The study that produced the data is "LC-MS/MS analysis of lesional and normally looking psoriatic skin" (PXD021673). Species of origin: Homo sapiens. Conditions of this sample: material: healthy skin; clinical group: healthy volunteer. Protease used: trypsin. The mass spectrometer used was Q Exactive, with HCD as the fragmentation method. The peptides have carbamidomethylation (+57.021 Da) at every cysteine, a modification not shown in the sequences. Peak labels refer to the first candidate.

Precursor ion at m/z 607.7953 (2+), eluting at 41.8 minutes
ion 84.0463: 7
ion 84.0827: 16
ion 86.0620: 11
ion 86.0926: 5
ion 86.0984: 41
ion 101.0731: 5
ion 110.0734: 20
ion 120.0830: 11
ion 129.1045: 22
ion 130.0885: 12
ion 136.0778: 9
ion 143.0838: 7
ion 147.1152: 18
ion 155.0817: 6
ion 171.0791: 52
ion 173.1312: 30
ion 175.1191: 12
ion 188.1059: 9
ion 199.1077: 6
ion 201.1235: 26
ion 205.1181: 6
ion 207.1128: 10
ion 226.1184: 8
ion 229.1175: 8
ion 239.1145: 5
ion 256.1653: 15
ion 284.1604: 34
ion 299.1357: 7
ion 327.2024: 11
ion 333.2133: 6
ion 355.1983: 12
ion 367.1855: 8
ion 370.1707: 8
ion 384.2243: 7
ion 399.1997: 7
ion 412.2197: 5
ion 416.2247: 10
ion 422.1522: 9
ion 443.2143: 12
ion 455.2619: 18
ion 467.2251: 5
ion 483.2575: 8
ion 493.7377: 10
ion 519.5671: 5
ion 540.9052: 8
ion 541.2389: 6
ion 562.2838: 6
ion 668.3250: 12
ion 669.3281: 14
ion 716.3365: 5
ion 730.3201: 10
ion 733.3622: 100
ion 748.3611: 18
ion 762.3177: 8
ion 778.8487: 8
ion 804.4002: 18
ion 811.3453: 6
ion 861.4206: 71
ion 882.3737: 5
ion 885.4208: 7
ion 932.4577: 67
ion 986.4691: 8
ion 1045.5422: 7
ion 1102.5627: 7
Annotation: 147.1152 y1, 333.2133 y3, 562.2838 y5, 748.3611 y6, 885.4208 y7, 443.2143 y7++, 986.4691 y8, 493.7377 y8++, 229.1175 b2, 467.2251 b4, 882.3737 b7, 130.0885 y1-NH3, 201.1235 a2, 86.0984 immonium L/I, 110.0734 immonium H
First choice: DITHWNDSVK 99%
Calculated monoisotopic mass: 1213.5728 Da; Precursor error: +2.7 ppm; Explained intensity: 21%; Cleavages seen: 6 of 9; Taxon: Homo sapiens; Precursor neutral mass: 1213.576 Da; Cleavage: one end was not made by the enzyme